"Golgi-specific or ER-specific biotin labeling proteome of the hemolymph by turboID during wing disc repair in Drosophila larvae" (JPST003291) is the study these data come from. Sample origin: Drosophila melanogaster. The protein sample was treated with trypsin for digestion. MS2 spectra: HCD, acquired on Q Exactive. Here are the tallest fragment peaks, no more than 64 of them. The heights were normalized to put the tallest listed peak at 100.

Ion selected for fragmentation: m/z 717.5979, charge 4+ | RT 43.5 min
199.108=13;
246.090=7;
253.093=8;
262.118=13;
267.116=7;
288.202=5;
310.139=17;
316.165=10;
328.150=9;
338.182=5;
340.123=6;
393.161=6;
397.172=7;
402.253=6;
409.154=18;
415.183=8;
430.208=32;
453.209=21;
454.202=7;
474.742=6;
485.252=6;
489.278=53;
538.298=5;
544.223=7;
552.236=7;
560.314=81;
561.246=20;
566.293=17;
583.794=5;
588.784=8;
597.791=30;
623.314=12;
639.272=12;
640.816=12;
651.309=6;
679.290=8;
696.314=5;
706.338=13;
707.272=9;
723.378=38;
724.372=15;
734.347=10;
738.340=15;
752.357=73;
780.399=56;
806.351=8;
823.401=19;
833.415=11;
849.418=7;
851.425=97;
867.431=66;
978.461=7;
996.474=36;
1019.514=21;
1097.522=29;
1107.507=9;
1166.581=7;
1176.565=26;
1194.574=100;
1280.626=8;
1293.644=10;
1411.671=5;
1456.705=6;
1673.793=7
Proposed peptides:
- LSHDLGEVPAFNMYVPTESGYASNLR (near certain, 99%)
PTMs: none
Molecular formula: C127H191N33O41S
Monoisotopic mass: 2866.3596 Da
Share of listed intensity explained: 87%
Cleavages seen: 21 of 25
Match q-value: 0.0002
Protein match: Larval serum protein 2 (Lsp2, Q24388)
Measured neutral mass: 2866.362 Da
Marked peaks:
- internal-PT, 199.108
- internal-NM, 246.090
- internal-HD, 253.093
- internal-FN, 262.118
- y2, 288.202
- internal-PTE-18, 310.139
- internal-PAF, 316.165
- internal-PTE, 328.150
- b3, 338.182
- internal-SHD, 340.123
- internal-FNM, 393.161
- internal-NMY, 409.154
- internal-DLGE, 415.183
- internal-PAFN, 430.208
- b4, 453.209
- b9^2, 474.742
- y4, 489.278
- a5, 538.298
- y5, 560.314
- internal-PAFNM, 561.246
- b5, 566.293
- b11^2, 583.794
- y11-18^2, 588.784
- y11^2, 597.791
- b6, 623.314
- b12^2, 640.816
- b13^2, 706.338
- y6, 723.378
- b7-18, 734.347
- b7, 752.357
- y7, 780.399
- b8-18, 833.415
- y8-18, 849.418
- b8, 851.425
- y8, 867.431
- y9-18, 978.461
- y9, 996.474
- b10, 1019.514
- y10, 1097.522
- b11, 1166.581
- y11-18, 1176.565
- y11, 1194.574
- b12, 1280.626
- y12, 1293.644
- b13, 1411.671
- y13, 1456.705
- b15, 1673.793